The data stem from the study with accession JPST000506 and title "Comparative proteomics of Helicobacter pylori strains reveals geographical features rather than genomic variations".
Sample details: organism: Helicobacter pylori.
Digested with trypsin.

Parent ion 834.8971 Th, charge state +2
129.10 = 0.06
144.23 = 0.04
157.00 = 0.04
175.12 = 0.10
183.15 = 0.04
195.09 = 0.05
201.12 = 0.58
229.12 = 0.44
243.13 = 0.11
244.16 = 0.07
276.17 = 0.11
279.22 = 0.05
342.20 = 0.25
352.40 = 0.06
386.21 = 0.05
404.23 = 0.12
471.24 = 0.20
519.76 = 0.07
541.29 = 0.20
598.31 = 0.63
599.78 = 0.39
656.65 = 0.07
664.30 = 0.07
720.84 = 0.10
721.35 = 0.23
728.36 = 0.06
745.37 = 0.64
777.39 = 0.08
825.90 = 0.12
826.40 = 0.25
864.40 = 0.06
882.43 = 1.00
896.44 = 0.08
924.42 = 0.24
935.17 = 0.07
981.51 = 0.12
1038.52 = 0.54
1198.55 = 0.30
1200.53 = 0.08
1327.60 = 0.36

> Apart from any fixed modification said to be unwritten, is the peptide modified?
Yes, it is modified: carbamidomethylation on C5.

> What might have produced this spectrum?
DLLEC(cam)GVHFGHQTR, almost certain, 99%

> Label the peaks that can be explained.
y1 175.12
y2 276.17
y3 404.23
y4 541.29
y5 598.31
y6 745.37
y7 882.43
y8 981.51
y9 1038.52
y9^2 519.76
y10 1198.55
y10^2 599.78
y11 1327.60
y11^2 664.30
y12^2 720.84
y13^2 777.39
b2 229.12
b3 342.20
b4 471.24
b8 924.42
y3-H2O 386.21
y6-NH3 728.36
a2 201.12
precursor-H2O^2 825.90
precursor-NH3^2 826.40
GH internal 195.09
LE internal 243.13

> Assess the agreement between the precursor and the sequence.
The calculated m/z equals 834.8992; accordingly, the error equals -2.5 ppm.

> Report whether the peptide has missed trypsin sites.
It has none.

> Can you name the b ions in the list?
b2, b3, b4 and b8.